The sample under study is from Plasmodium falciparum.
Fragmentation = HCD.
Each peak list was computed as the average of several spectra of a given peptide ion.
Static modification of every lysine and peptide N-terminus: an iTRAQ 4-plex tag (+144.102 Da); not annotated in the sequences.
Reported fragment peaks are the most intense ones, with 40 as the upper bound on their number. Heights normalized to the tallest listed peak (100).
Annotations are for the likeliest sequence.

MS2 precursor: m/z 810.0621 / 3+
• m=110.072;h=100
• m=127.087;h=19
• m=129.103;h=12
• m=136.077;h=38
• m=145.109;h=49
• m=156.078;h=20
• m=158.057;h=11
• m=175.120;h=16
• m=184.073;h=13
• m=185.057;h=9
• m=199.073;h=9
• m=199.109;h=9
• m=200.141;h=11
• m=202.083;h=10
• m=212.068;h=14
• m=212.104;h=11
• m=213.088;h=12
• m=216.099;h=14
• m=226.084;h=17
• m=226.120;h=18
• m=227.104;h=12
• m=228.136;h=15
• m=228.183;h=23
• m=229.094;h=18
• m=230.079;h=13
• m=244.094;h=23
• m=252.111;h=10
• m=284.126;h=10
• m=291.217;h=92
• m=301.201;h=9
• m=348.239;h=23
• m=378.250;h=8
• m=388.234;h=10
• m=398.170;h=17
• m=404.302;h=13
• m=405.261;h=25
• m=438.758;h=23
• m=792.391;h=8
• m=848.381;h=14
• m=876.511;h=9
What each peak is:
cleaved tag	145.109
y1	291.217
y2	348.239
b7	848.381
Leading candidate: EGSATEEIVQDGSGTNDFVGK
Est. probability: 0.60